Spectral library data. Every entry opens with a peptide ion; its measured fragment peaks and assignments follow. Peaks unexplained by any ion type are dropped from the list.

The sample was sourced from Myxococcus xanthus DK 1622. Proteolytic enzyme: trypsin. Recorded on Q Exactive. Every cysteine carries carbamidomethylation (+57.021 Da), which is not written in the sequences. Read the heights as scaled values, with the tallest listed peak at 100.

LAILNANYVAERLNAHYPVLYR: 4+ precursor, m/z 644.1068
185.129 88 b2
186.087 23 NA internal
199.181 39 IL-CO internal
227.176 20 IL internal
228.135 28 LN internal
298.213 37 b3
324.197 15 y5^2
341.217 14 ILN internal
647.388 100 y5
683.697 17 y17^3
701.399 12 y11^2
721.710 28 y18^3
759.402 19 y19^3
801.431 51 y13^2
810.453 31 y6
850.965 57 y14^2
932.498 44 y15^2
989.519 45 y16^2
1025.042 41 y17^2
1082.062 40 y18^2
1138.607 12 y19^2
Confidence in the match: 99%

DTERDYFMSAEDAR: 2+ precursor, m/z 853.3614
175.119 17 y1
229.129 5 y2-NH3
246.156 100 y2
361.181 5 y3
617.248 6 b5
648.292 4 y6
680.800 6 y11^2
779.326 5 y7
795.847 27 y13^2
926.402 5 y8
1089.465 6 y9
1204.495 5 y10
1345.542 9 b11
1460.563 39 b12
Confidence in the match: 99%

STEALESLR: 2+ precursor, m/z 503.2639
84.045 10 Imm-E-H2O
86.097 58 Imm-L/I
102.055 62 Imm-E
158.092 8 y1-NH3
161.092 77 a2
171.076 84 b2-H2O
173.092 7 EA-CO internal
175.119 48 y1
189.087 65 b2
201.087 13 EA internal
201.123 58 SL internal
203.103 14 TE-CO internal
231.097 10 TE internal
288.203 10 y2
300.119 43 b3-H2O
318.129 16 b3
371.157 9 b4-H2O
375.234 55 y3
389.166 9 b4
486.264 9 y4-H2O
617.362 71 y5
688.399 100 y6
799.429 13 y7-H2O
817.441 82 y7
Confidence in the match: 99%

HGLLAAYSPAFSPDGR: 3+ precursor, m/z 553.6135
120.081 57 Imm-F
136.076 100 Imm-Y
141.102 26 PA-CO internal
169.097 31 PA internal
175.119 34 y1
195.088 14 b2
232.141 65 y2
235.108 11 AY internal
308.172 13 b3
421.255 11 b4
423.709 14 y8^2
444.221 29 y4
492.294 23 b5
531.252 37 y5
535.335 12 a6
563.331 61 b6
678.321 56 y6
726.394 20 b7
749.357 33 y7
795.416 16 b8-H2O
813.425 13 b8
846.410 51 y8
Confidence in the match: 99%

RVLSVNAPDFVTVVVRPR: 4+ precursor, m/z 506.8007
158.093 10 y1-NH3
175.119 29 y1
185.093 12 PD-CO internal
201.124 8 LS internal
213.087 31 PD internal
263.102 8 DF internal
272.171 11 y2
360.155 20 PDF internal
369.261 9 b3
413.766 15 y7^2
428.920 21 y11^3
438.285 18 b4-H2O
456.294 39 b4
463.302 22 y8^2
527.367 19 a5
536.836 54 y9^2
555.363 34 b5
594.350 62 y10^2
626.408 10 y5
641.408 9 a6
642.875 100 y11^2
669.404 70 b6
678.394 13 y12^2
712.445 31 a7
723.411 4 b7-NH3
740.443 18 b7
809.498 8 y7-NH3
826.526 13 y7
Confidence in the match: 99%